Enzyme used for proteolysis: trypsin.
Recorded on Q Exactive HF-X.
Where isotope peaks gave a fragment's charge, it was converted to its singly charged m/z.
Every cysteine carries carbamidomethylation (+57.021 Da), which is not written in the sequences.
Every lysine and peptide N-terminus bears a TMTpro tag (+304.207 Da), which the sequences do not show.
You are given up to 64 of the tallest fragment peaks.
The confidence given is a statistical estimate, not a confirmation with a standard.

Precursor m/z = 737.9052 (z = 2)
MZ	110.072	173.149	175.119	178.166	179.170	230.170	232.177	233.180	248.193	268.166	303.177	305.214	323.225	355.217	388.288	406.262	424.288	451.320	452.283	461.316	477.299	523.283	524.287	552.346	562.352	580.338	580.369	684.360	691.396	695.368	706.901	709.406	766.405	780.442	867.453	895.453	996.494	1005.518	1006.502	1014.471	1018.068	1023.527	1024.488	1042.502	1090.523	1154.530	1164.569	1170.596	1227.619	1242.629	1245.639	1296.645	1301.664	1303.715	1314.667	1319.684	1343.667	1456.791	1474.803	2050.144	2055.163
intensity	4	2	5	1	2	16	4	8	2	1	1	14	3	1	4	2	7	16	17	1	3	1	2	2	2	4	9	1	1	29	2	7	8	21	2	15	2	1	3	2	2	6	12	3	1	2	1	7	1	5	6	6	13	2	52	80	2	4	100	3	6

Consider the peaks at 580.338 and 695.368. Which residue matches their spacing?
The gap is 115.030, which matches aspartate (D), residue mass 115.027.

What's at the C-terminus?
K, that is, lysine.

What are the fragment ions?
451.32,y1
709.41,y3
780.44,y4
1023.53,y6
452.28,b1
580.34,b2
695.37,b3
766.41,b4
895.45,b5
1024.49,b6
562.35,y2-H2O
691.40,y3-H2O
1005.52,y6-H2O
424.29,a1
552.35,a2
867.45,a5
996.49,a6
1474.80,parent
305.21,whole tag

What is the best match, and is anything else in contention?
FQDAEEK (99%)

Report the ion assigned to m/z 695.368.
The annotation at m/z 695.368 is b3, which stands for the first 3 residues (FQD), charge 1+.